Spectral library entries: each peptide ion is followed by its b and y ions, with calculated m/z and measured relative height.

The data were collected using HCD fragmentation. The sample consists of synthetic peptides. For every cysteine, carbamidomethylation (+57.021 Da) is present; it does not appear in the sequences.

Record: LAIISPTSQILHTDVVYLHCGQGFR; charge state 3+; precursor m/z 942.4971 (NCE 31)
175.119 : 12 = y(1)
185.128 : 75 = b(2)
298.213 : 100 = b(3)
411.297 : 12 = b(4)
431.193 : 10 = y(7)++
498.329 : 10 = b(5)
564.289 : 12 = y(5)
569.267 : 6 = y(9)++
618.801 : 3 = y(10)++
668.335 : 4 = y(11)++
724.320 : 21 = y(6)
776.372 : 6 = y(13)++
844.902 : 15 = y(14)++
861.378 : 33 = y(7)
901.444 : 15 = y(15)++
957.986 : 6 = y(16)++
974.463 : 16 = y(8)
1022.015 : 5 = y(17)++
1065.531 : 12 = y(18)++
1116.055 : 9 = y(19)++
1137.526 : 23 = y(9)
1164.581 : 85 = y(20)++
1208.097 : 90 = y(21)++
1236.594 : 11 = y(10)
1264.639 : 38 = y(22)++
1321.181 : 6 = y(23)++
1335.663 : 9 = y(11)
1450.690 : 11 = y(12)
1551.737 : 13 = y(13)
1688.796 : 12 = y(14)
1801.880 : 7 = y(15)

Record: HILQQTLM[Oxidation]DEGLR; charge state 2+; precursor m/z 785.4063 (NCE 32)
175.119 : 10 = y(1)
251.150 : 100 = b(2)
345.224 : 14 = y(3)
364.234 : 19 = b(3)
474.267 : 34 = y(4)
492.293 : 12 = b(4)
589.294 : 7 = y(5)
603.793 : 1 = y(10)++
620.352 : 7 = b(5)
721.399 : 3 = b(6)
736.329 : 5 = y(6)
834.483 : 2 = b(7)
849.413 : 6 = y(7)
950.461 : 13 = y(8)
981.519 : 1 = b(8)
1078.520 : 13 = y(9)
1096.546 : 3 = b(9)
1206.578 : 16 = y(10)
1225.588 : 1 = b(10)
1282.610 : 1 = b(11)
1319.662 : 52 = y(11)
1432.746 : 6 = y(12)

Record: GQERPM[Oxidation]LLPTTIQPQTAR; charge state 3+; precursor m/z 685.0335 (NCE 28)
175.119 : 4 = y(1)
186.087 : 2 = b(2)
246.156 : 1 = y(2)
286.661 : 11 = y(5)++
347.204 : 4 = y(3)
350.690 : 2 = y(6)++
358.163 : 6 = b(6)++
414.705 : 27 = b(7)++
457.756 : 11 = y(8)++
471.247 : 43 = b(8)++
475.262 : 1 = y(4)
519.774 : 4 = b(9)++
556.807 : 33 = y(10)++
570.298 : 2 = b(10)++
572.315 : 100 = y(5)
613.349 : 3 = y(11)++
620.821 : 7 = b(11)++
677.363 : 3 = b(12)++
700.374 : 45 = y(6)
715.319 : 5 = b(6)
741.393 : 2 = b(13)++
813.458 : 16 = y(7)
828.403 : 34 = b(7)
914.505 : 20 = y(8)
934.507 : 3 = y(16)++
941.487 : 72 = b(8)
1015.553 : 9 = y(9)
1112.606 : 69 = y(10)
1139.588 : 4 = b(10)
1240.635 : 6 = b(11)
1353.719 : 3 = b(12)
1481.778 : 1 = b(13)

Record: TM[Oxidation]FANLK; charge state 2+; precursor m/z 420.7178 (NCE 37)
147.113 : 100 = y(1)
249.090 : 39 = b(2)
260.197 : 73 = y(2)
374.240 : 57 = y(3)
396.159 : 12 = b(3)
445.277 : 68 = y(4)
467.196 : 4 = b(4)
592.345 : 73 = y(5)
739.381 : 4 = y(6)

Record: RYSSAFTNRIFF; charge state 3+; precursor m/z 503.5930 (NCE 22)
166.086 : 41 = y(1)
283.140 : 1 = b(5)++
313.155 : 19 = y(2)
356.674 : 1 = b(6)++
399.219 : 6 = y(6)++
407.198 : 5 = b(7)++
407.204 : 5 = b(3)
426.239 : 1 = y(3)
472.753 : 5 = y(7)++
494.236 : 7 = b(4)
542.270 : 25 = b(9)++
565.273 : 48 = b(5)
582.340 : 3 = y(4)
598.812 : 70 = b(10)++
672.346 : 100 = b(11)++
696.383 : 18 = y(5)
712.341 : 17 = b(6)
797.430 : 29 = y(6)
813.389 : 1 = b(7)
944.499 : 4 = y(7)

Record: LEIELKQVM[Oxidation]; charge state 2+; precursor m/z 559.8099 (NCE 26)
166.053 : 24 = y(1)
243.134 : 100 = b(2)
265.122 : 7 = y(2)
356.218 : 14 = b(3)
382.205 : 1 = y(6)++
393.180 : 5 = y(3)
427.753 : 1 = b(7)++
438.747 : 28 = y(7)++
477.287 : 1 = b(8)++
485.261 : 12 = b(4)
503.268 : 3 = y(8)++
521.275 : 24 = y(4)
598.345 : 7 = b(5)
634.359 : 37 = y(5)
726.440 : 2 = b(6)
763.402 : 50 = y(6)
854.498 : 7 = b(7)
876.486 : 81 = y(7)
953.567 : 15 = b(8)
1005.529 : 8 = y(8)

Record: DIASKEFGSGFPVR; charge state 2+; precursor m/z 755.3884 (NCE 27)
175.119 : 16 = y(1)
229.118 : 37 = b(2)
274.187 : 1 = y(2)
300.155 : 33 = b(3)
371.240 : 30 = y(3)
387.187 : 23 = b(4)
515.282 : 9 = b(5)
518.309 : 5 = y(4)
562.298 : 29 = y(10)++
575.330 : 14 = y(5)
605.814 : 53 = y(11)++
641.333 : 100 = y(12)++
644.325 : 32 = b(6)
662.362 : 13 = y(6)
697.875 : 41 = y(13)++
719.383 : 55 = y(7)
791.393 : 16 = b(7)
848.415 : 4 = b(8)
866.452 : 71 = y(8)
935.447 : 3 = b(9)
992.468 : 2 = b(10)
995.495 : 82 = y(9)
1123.589 : 20 = y(10)
1139.537 : 7 = b(11)
1210.621 : 19 = y(11)
1281.659 : 10 = y(12)
1335.658 : 2 = b(13)

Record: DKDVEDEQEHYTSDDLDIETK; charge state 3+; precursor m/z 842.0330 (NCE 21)
147.113 : 9 = y(1)
244.129 : 48 = b(2)
248.160 : 55 = y(2)
359.156 : 34 = b(3)
377.203 : 13 = y(3)
458.225 : 30 = b(4)
490.287 : 33 = y(4)
587.267 : 16 = b(5)
605.314 : 7 = y(5)
613.252 : 56 = b(10)++
694.784 : 58 = b(11)++
702.294 : 20 = b(6)
718.398 : 13 = y(6)
718.831 : 17 = y(12)++
745.307 : 23 = b(12)++
783.352 : 7 = y(13)++
788.824 : 10 = b(13)++
831.337 : 9 = b(7)
833.425 : 32 = y(7)
846.337 : 15 = b(14)++
847.381 : 15 = y(14)++
903.850 : 18 = b(15)++
911.903 : 31 = y(15)++
948.452 : 6 = y(8)
960.393 : 11 = b(16)++
969.416 : 30 = y(16)++
1017.906 : 35 = b(17)++
1033.937 : 58 = y(17)++
1035.484 : 25 = y(9)
1074.448 : 11 = b(18)++
1083.471 : 38 = y(18)++
1088.438 : 6 = b(9)
1136.532 : 32 = y(10)
1138.969 : 28 = b(19)++
1140.985 : 100 = y(19)++
1189.493 : 7 = b(20)++
1299.595 : 13 = y(11)

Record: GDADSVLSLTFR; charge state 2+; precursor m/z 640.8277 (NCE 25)
173.056 : 7 = b(2)
175.119 : 3 = y(1)
244.093 : 10 = b(3)
322.187 : 8 = y(2)
359.120 : 16 = b(4)
418.255 : 1 = y(7)++
423.235 : 18 = y(3)
446.152 : 11 = b(5)
461.771 : 1 = y(8)++
519.285 : 1 = y(9)++
536.319 : 16 = y(4)
545.220 : 19 = b(6)
554.803 : 1 = y(10)++
623.351 : 68 = y(5)
658.304 : 8 = b(7)
736.435 : 100 = y(6)
745.336 : 3 = b(8)
835.504 : 23 = y(7)
858.420 : 1 = b(9)
922.536 : 26 = y(8)
959.468 : 1 = b(10)
1037.563 : 14 = y(9)
1108.600 : 2 = y(10)